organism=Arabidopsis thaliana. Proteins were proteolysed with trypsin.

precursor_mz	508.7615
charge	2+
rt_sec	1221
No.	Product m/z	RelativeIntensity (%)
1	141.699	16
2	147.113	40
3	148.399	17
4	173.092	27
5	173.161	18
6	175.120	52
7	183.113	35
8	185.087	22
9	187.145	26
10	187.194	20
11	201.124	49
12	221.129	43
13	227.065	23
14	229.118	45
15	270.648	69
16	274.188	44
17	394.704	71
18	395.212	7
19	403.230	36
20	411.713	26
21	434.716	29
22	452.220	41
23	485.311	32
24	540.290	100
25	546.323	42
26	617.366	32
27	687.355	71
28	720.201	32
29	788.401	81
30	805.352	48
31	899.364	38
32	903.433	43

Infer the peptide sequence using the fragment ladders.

The precursor has m/z 508.7615 and charge 2+, which gives a neutral mass of 1015.508 Da.

y ladder, read from the C-terminal end, beginning with water plus a proton (19.018):
y1 175.120: +156.102 = R
y2 274.188: +99.068 = V
y3 403.230: +129.042 = E
y4 540.290: +137.060 = H
y5 687.355: +147.065 = F
y6 788.401: +101.046 = T
y7 903.433: +115.032 = D
MH+ - last y ion: 113.08 = L/I

The peptide matched here is LDTFHEVR; its mass is calculated as 1015.509 Da. The steps do not tell L from I, so the letters chosen there are not shown by the ladders.

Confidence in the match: 99%
Annotation: y4 = 540.290, y6 = 788.401, y6^2 = 394.704, y5 = 687.355, y4^2 = 270.648, y1 = 175.120, a2 = 201.124, b2 = 229.118, y2 = 274.188, y7 = 903.433, y7^2 = 452.220, y3 = 403.230